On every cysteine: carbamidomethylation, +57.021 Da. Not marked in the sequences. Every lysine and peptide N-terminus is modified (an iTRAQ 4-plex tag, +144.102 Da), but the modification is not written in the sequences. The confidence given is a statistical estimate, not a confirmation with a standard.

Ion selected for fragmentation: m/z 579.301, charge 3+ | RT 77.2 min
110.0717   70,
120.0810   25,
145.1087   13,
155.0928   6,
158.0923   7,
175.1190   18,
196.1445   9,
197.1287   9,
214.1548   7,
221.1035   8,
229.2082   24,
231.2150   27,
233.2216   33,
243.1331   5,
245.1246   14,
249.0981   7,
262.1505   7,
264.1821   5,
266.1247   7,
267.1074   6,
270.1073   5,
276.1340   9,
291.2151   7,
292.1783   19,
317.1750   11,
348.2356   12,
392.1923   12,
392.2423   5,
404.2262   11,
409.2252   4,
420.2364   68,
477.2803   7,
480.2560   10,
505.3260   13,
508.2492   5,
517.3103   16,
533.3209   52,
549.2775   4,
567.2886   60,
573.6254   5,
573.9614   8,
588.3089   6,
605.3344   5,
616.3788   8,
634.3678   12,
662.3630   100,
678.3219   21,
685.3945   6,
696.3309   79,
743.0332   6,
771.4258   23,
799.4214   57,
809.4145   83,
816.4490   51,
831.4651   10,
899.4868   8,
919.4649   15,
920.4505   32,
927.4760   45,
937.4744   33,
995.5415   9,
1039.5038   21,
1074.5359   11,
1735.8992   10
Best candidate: FQIEHQIESAFSR
ID confidence: very high, 99%
Mods: only the fixed ones | Formula: C75[13C]3H118N21[15N]O23 | Explained intensity: 75% | Cleavages seen: 11 of 12 | Residues the ladder does not order: A10-F11
Peak annotations: y1 at 175.12 | y2 at 262.15 | y4 at 480.26 | y5 at 567.29 | y6 at 696.33 | y7 at 809.41 | y8 at 937.47 | y9 at 1074.54 | b1 at 292.18 | b2 at 420.24 | b3 at 533.32 | b4 at 662.36 | b5 at 799.42 | b6 at 927.48 | y1-NH3 at 158.09 | y2-NH3 at 245.12 | y3-NH3 at 392.19 | y5-H2O at 549.28 | y6-H2O at 678.32 | y8-H2O at 919.46 | y8-NH3 at 920.45 | a1 at 264.18 | a2 at 392.24 | a3 at 505.33 | a4 at 634.37 | a5 at 771.43 | a6 at 899.49 | prec-NH3^3+ at 573.63 | prec at 1735.90 | int IE at 243.13 | int EH-H2O at 249.10 | int HQ at 266.12 | int EH at 267.11 | int QIEH at 508.25 | imm. H at 110.07 | imm. F at 120.08 | whole tag at 145.11 | prec-NH3^3+ isotope at 573.96

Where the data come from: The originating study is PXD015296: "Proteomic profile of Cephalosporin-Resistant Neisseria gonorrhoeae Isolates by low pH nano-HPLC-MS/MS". This sample is of Neisseria gonorrhoeae origin. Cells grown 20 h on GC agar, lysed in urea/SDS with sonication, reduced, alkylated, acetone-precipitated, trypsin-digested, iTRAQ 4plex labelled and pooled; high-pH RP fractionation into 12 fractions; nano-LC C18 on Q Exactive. Protease for the digest: trypsin. Run on Q Exactive.